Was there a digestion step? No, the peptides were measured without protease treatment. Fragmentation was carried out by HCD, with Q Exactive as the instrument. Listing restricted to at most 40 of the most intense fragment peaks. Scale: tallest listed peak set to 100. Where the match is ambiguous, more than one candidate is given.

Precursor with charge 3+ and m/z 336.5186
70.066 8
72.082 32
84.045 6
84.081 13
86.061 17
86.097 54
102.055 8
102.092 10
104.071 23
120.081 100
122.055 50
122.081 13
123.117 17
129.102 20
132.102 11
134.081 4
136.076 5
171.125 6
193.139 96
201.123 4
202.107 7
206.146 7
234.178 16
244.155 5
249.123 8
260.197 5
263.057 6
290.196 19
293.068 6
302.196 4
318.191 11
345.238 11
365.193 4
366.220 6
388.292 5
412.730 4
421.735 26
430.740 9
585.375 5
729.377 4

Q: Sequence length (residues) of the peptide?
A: It contains 8 residues.

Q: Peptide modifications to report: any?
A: Negative.

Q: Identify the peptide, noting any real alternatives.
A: FEDEVKKL 95%

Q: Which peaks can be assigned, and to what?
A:
| m/z | ion |
|---|---|
| 72.082 | immonium V |
| 84.045 | immonium E-18 |
| 84.081 | immonium K-17 |
| 86.097 | immonium L/I |
| 102.055 | immonium E |
| 120.081 | immonium F |
| 132.102 | y1 |
| 249.123 | a2 |
| 260.197 | y2 |
| 366.220 | y6^2+ |
| 388.292 | y3 |
| 421.735 | y7-18^2+ |
| 430.740 | y7^2+ |

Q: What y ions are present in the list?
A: y1, y2, y3, y6 and y7.